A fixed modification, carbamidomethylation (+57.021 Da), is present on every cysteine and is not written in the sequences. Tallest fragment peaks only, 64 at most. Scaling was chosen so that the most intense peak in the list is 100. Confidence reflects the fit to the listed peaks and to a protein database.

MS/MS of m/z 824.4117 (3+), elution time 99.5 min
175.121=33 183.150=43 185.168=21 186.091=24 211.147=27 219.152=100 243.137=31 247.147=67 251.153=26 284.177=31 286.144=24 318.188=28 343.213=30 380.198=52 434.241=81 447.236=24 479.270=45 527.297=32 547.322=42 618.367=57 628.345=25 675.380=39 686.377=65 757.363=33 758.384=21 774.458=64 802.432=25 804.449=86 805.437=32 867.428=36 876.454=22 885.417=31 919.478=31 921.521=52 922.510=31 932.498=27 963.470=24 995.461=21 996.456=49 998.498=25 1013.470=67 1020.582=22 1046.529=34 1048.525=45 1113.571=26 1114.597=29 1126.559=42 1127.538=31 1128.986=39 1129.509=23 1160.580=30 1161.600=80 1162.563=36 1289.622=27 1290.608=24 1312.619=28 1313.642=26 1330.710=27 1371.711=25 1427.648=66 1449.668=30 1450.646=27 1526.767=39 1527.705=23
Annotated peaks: [(284.177, "y2 +HK"), (527.297, "y5 +GSV"), (757.363, "y7 +DD"), (885.417, "y8 +Q"), (1013.470, "y9 +Q"), (1126.559, "y10 +I"), (1312.619, "y11 +W"), (1427.648, "y12 +D"), (1526.767, "y13 +V"), (963.470, "y17^2"), (247.147, "b2 +VF"), (318.188, "b3 +A"), (447.236, "b4 +E"), (995.461, "y9-H2O"), (996.456, "y9-NH3"), (219.152, "a2"), (286.144, "int. ADV")]
Peptide call: VFAEVNADVVDWIQQDDGSVHK (99%)
Formula: C109H163N29O37 | Theoretical neutral mass: 2470.1765 Da | Precursor mass error: +14.9 ppm | Matched intensity: 29% | Cleavages seen: 13 of 21 | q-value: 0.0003 | Measured neutral mass: 2470.213 Da | Specificity: one end was not made by the enzyme | Stretches of unproven order: V1-F2, N6-V9, G18-V20, H21-K22

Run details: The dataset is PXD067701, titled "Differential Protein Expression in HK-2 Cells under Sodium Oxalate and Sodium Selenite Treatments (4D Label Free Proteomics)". Sampled organism(s): Homo sapiens. Sample conditions: strain: HK-2; material: cells; treatment: sodium oxalate. Proteolysis: trypsin. Instrument: Q Exactive (fragmentation by HCD).